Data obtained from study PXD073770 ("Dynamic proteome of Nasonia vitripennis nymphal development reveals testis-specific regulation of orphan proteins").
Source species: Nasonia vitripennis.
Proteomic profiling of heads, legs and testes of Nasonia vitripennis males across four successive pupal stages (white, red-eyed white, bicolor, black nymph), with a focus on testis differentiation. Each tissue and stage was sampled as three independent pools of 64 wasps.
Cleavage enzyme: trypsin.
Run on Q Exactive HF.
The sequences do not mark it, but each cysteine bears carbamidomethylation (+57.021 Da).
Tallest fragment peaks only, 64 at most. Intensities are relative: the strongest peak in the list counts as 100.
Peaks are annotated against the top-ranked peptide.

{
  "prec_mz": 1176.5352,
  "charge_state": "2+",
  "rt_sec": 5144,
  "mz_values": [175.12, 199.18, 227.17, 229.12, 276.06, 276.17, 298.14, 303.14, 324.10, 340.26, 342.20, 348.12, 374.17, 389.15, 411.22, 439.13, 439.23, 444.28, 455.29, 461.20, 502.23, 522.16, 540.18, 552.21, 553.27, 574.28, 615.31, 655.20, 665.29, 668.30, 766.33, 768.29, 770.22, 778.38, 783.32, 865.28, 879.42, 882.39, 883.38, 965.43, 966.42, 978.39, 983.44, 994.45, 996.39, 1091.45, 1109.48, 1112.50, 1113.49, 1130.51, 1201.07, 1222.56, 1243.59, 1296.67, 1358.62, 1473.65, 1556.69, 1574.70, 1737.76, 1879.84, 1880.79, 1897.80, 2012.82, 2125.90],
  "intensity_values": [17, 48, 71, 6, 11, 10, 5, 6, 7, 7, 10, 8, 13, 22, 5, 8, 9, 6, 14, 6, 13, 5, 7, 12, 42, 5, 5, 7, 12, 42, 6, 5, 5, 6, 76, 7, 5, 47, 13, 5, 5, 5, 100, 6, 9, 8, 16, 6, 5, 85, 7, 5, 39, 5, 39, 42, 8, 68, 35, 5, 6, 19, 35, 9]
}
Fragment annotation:
y1	175.12
y2	276.17
y3	439.23
y4	553.27
y5	668.30
y6	783.32
y7	882.39
y8	983.44
y9	1130.51
y10	1243.59
y11	1358.62
y12	1473.65
y13	1574.70
y14	1737.76
y15	1897.80
y16	2012.82
y17	2125.90
b2	227.17
b3	340.26
b4	455.29
b5	615.31
b6	778.38
b7	879.42
b8	994.45
b9	1109.48
b10	1222.56
y8-H2O	965.43
y8-NH3	966.42
y9-H2O	1112.50
y9-NH3	1113.49
y13-H2O	1556.69
b9-H2O	1091.45
a2	199.18
internal ID	229.12
internal DC	276.06
internal CY	324.10
internal LID	342.20
internal IDC	389.15
internal DCY	439.13
internal LIDC	502.23
internal DCYT	540.18
internal IDCY	552.21
Assignment: LLIDCYTDDLFTVDDNYTR
Probability correct: 0.99
Molecular formula: C103H154N24O37S; Bond coverage: 17 of 18; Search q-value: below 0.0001; Observed mass: 2351.056 Da